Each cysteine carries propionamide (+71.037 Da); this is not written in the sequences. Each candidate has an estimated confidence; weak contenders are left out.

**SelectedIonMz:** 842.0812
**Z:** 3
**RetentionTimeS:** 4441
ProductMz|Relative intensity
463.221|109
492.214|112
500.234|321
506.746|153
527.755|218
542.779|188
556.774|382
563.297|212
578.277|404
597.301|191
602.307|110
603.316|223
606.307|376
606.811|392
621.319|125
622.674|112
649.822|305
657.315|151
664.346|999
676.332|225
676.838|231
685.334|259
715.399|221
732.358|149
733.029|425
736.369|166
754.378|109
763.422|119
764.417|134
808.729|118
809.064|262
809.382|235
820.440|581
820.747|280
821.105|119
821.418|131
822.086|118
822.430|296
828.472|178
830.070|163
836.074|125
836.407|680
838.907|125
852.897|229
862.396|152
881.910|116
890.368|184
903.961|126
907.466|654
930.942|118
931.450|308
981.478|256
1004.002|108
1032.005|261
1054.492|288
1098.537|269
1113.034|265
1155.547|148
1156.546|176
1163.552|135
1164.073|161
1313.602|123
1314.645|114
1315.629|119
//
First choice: TPTYGDLNHLVSATM(ox)SGVTTCLR
P(correct): 0.99
Theoretical neutral mass: 2523.2098 Da | Mass error: +4.8 ppm | Cleavages seen: 16 of 22 | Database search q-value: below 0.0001 | Neutral mass: 2523.222 Da | Specificity: one end was not made by the enzyme
Fragment ions: b4 = 463.221, b9++ = 500.234, y9++ = 527.755, b10++ = 556.774, y4 = 563.297, y10++ = 578.277, b11-H2O++ = 597.301, b11++ = 606.307, b11++ iso1 = 606.811, b12++ = 649.822, y12++ = 657.315, y5 = 664.346, b13-H2O++ = 676.332, b13-NH3++ = 676.838, b13++ = 685.334, y14-H2O++ = 754.378, y6 = 763.422, b15++ = 809.382, y7 = 820.440, precursor-CH4SO+++ = 820.747, precursor-H2O+++ = 836.074, precursor-NH3+++ = 836.407, b16++ = 852.897, b8 = 862.396, y8 = 907.466, b18++ = 930.942, b19++ = 981.478, b20++ = 1032.005, y9 = 1054.492, y20++ = 1113.034, y10 = 1155.547, y10 iso1 = 1156.546, y21++ = 1163.552, y12 = 1313.602

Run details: Species: Homo sapiens. Sample details: material: cerebral cortex; clinical group: chronic traumatic encephalopathy; extract: sarkosyl-insoluble fraction. Proteolytic enzyme: trypsin. MS used: timsTOF Pro.